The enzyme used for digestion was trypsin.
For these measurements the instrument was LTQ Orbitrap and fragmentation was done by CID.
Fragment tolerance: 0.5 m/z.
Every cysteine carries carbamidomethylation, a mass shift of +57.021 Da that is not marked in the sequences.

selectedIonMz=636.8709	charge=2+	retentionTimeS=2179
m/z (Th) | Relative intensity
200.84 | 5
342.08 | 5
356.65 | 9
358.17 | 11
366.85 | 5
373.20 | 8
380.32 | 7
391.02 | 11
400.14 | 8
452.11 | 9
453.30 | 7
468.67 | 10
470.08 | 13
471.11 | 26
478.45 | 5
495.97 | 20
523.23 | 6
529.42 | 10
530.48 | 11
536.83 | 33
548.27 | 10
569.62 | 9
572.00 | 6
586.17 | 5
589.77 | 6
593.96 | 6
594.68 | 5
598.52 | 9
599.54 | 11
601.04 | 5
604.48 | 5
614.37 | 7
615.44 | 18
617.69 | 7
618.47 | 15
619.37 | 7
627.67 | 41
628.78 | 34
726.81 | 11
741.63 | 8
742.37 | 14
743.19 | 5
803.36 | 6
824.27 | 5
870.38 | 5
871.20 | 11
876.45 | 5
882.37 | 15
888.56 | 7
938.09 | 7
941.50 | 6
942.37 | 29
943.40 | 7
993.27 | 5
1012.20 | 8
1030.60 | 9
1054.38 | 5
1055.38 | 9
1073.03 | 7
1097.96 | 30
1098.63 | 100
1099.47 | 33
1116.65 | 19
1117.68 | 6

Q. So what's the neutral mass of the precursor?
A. Applying (m/z − 1.00728) × 2 yields 1271.727 Da.

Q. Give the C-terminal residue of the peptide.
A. R, that is, arginine.

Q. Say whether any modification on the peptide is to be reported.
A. Nope.

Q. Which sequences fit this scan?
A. SILAELVRTDR
Estimated probability: 99%

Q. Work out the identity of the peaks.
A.
m/z 1098.63: b10+
m/z 627.67: prec-H2O++
m/z 1099.47: b10+ isotope
m/z 536.83: y9++
m/z 882.37: b8+
m/z 742.37: y6-NH3+
m/z 391.02: y3+
m/z 529.42: y4-H2O+
m/z 373.20: y3-H2O+
m/z 888.56: y7+
m/z 380.32: y6++
m/z 941.50: y8-H2O+
m/z 870.38: y7-H2O+
m/z 743.19: y6-NH3+ isotope

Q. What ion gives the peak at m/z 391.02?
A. m/z 391.02 is due to y3+, that is, the last 3 residues (TDR), charge 1+.

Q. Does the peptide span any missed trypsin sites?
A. Yes; the enzyme missed 1, after R8.

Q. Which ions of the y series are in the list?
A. y3, y6, y7 and y9.

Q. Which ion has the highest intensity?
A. Peak at m/z 1098.63, assigned b10+: the first 10 residues (SILAELVRTD), charge 1+.